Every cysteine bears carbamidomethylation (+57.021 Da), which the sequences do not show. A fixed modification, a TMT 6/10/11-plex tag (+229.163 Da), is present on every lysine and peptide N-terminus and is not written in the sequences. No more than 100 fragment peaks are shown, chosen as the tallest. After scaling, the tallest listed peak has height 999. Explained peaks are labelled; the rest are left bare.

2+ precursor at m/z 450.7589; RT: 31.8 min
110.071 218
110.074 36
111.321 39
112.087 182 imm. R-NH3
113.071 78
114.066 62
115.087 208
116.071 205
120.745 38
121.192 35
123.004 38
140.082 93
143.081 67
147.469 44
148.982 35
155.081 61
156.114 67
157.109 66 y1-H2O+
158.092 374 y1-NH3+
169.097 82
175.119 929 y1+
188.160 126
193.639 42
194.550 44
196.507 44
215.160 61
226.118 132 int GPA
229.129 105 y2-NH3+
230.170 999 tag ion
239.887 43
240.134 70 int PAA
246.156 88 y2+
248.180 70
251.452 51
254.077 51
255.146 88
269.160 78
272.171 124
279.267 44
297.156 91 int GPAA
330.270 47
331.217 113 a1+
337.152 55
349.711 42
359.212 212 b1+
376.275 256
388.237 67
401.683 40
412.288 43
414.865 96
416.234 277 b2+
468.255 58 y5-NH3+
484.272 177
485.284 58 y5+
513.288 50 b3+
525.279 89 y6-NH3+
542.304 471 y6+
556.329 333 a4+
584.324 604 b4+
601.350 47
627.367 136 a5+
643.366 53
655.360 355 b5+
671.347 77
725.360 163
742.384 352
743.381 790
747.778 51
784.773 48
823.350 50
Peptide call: EGPAAAR 99%
Modified residues: only the fixed ones
Elemental formula: C35[13C]4H66N11[15N]O12
Calculated mass: 899.5028 Da
Precursor mass error: +0.5 ppm
Share of listed intensity explained: 55%
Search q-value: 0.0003
Observed mass: 899.503 Da

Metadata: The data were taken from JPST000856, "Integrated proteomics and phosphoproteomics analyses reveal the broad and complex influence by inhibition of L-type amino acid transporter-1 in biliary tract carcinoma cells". Sample origin: Homo sapiens. Experimental condition: strain: KKU-100; material: biliary tract cancer cells; extract: whole proteome. Digestion protease: trypsin. The data come from Q Exactive.